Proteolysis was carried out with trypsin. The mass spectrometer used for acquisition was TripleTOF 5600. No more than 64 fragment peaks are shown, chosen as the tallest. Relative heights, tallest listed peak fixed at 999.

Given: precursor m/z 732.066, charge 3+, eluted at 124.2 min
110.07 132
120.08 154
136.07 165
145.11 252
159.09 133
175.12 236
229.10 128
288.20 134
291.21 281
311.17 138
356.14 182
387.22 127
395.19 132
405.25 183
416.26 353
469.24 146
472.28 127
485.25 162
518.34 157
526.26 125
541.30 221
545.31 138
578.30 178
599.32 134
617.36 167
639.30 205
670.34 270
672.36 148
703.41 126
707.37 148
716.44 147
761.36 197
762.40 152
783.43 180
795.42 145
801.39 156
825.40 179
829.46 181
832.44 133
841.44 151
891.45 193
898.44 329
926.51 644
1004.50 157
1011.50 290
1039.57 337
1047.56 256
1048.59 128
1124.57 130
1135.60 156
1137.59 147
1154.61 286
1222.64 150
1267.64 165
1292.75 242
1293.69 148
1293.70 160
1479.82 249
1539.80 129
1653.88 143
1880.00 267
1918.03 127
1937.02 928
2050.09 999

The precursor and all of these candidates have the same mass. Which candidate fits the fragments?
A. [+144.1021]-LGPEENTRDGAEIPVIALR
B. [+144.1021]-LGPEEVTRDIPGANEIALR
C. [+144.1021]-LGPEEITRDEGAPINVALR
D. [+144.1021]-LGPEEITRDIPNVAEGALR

D.

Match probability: 0.99
Peak annotations:
- 145.11: whole tag
- 175.12: y1
- 288.20: y2
- 356.14: int. PEE
- 416.26: y4
- 541.30: b4
- 545.31: y5
- 578.30: b9++
- 599.32: y6-NH3
- 670.34: b5
- 783.43: b6
- 829.46: y8
- 926.51: y9
- 1039.57: y10
- 1137.59: b9-H2O
- 1154.61: y11
- 1293.69: y12-NH3
- 1479.82: b12
- 1653.88: y15
- 1880.00: y17
- 1937.02: y18